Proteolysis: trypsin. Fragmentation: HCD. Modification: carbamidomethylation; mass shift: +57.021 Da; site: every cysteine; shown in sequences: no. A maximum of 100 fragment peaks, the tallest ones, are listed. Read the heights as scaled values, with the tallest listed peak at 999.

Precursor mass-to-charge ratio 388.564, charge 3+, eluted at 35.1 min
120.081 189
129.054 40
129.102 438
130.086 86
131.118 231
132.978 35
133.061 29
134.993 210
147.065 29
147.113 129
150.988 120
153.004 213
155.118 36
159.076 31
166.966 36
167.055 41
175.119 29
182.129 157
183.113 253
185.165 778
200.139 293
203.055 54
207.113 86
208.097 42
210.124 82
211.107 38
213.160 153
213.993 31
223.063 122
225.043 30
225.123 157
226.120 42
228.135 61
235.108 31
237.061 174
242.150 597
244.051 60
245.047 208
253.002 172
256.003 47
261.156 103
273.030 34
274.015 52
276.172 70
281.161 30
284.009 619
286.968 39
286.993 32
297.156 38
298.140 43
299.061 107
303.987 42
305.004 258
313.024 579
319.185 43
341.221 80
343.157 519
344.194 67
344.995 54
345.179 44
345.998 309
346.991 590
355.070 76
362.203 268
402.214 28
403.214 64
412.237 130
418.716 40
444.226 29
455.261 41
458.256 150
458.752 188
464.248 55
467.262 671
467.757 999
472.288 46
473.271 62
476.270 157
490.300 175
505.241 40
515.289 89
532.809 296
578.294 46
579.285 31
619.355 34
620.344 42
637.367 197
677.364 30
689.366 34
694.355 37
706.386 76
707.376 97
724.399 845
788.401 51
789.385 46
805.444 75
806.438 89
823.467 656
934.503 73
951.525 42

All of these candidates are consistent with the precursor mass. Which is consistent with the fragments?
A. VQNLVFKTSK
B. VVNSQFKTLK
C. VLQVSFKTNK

Candidate C: VLQVSFKTNK.

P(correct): 0.99
Marked peaks:
- 120.081: F immonium
- 129.102: y1-H2O
- 130.086: y1-NH3
- 147.113: y1
- 185.165: a2
- 200.139: int QV-CO
- 207.113: int SF-CO
- 213.160: b2
- 228.135: int QV
- 235.108: int SF
- 242.150: int LQ
- 261.156: y2
- 276.172: int FK
- 319.185: y5++
- 341.221: b3
- 344.194: y3-H2O
- 345.179: y3-NH3
- 362.203: y3
- 412.237: y7++
- 464.248: int SFKT
- 467.262: y8-H2O++
- 467.757: y8-NH3++
- 472.288: y4-H2O
- 473.271: y4-NH3
- 476.270: y8++
- 490.300: y4
- 532.809: y9++
- 619.355: y5-H2O
- 620.344: y5-NH3
- 637.367: y5
- 706.386: y6-H2O
- 707.376: y6-NH3
- 724.399: y6
- 806.438: y7-NH3
- 823.467: y7
- 934.503: y8-NH3
- 951.525: y8